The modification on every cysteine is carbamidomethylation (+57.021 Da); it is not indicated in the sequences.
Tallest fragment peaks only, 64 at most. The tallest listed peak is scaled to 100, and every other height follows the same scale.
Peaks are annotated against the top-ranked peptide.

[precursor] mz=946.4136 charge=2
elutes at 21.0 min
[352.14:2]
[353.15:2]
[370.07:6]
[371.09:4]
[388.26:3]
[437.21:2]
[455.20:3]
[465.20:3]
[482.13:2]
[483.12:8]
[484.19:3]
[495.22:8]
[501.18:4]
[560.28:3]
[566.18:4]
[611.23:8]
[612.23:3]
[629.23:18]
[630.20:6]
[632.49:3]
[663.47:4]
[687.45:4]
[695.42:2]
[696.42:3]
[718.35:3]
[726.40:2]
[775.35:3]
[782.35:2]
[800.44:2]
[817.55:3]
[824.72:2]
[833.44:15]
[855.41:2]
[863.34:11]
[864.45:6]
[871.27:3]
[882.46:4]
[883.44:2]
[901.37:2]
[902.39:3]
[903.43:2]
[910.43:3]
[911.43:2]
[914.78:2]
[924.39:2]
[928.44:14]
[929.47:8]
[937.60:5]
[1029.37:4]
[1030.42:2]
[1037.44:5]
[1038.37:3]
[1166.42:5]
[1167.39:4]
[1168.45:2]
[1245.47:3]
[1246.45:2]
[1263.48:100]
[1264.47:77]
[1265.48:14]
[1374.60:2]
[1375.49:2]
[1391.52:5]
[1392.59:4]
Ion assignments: b3-H2O 370.07, y4 465.20, b4-H2O 483.12, b4-H2O isotope 484.19, b4 501.18, y5 566.18, b5-H2O 611.23, b5 629.23, b5 isotope 630.20, y13++ 696.42, y8 863.34, y8 isotope 864.45, b8-H2O 924.39, b9 1029.37, b9 isotope 1030.42, y10 1037.44, y10 isotope 1038.37, y11 1166.42, y11 isotope 1167.39, y12-H2O 1245.47, y12 1263.48, y12 isotope 1264.47, y13-NH3 1374.60, y13 1391.52, y13 isotope 1392.59
Best hit: EEELQPESSPAETSACK (99%)
Mods: only the fixed ones | Elemental formula: C76H122N20O34S | Calculated mass: 1890.8153 Da | Neutral mass: 1890.813 Da | Cleavage: one end was not made by the enzyme | Residues whose order the peaks leave open: E1-L4, P10-E12, S14-K17

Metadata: Recorded for this sample: run type: standard; material: synthetic tryptic peptide pool. Measured on Orbitrap Fusion ETD (CID). Fragment tolerance: 0.5 m/z. The sample consists of synthetic peptides.